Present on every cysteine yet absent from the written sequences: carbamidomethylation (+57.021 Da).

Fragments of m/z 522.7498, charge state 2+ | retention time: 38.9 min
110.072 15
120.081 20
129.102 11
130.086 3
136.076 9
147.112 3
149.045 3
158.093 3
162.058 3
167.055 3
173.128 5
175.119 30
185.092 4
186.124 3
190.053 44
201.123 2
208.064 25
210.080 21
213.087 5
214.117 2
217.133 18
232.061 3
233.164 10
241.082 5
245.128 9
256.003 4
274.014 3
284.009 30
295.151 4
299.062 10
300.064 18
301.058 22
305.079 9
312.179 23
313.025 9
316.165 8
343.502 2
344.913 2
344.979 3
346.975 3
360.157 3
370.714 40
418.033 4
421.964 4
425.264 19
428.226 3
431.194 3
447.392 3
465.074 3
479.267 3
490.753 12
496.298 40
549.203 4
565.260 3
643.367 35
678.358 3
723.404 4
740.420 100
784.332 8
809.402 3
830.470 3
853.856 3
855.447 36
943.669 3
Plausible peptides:
  [Acetyl]-M[Oxidation]DPFAIHR | near certain, 99%
Modifications: acetylation on the N-terminus and oxidation on M1 | Elemental formula: C46H69N13O13S | Theoretical neutral mass: 1043.4859 Da | Explained intensity: 66% | Cleavages seen: 7 of 7 | Source protein: Myeloid leukemia factor 2 (MLF2, Q15773) | Position in protein: 17-24 | Species: Homo sapiens | Order not shown by the fragments: none
Assigned peaks:
110.07,imm(H)
120.08,imm(F)
158.09,y1-NH3
162.06,a1
175.12,y1
185.09,internal DP-CO
190.05,b1
213.09,internal DP
217.13,internal PF-CO
241.08,b2-CH4SO
245.13,internal PF
295.15,y2-NH3
305.08,b2
312.18,y2
316.17,internal PFA
360.16,internal DPF
370.71,y6^2+
425.26,y3
428.23,y7^2+
431.19,internal DPFA
490.75,precursor-CH4SO^2+
496.30,y4
549.20,b4
643.37,y5
740.42,y6
855.45,y7

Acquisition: Sample organism: Homo sapiens. Peptide fragmentation: HCD.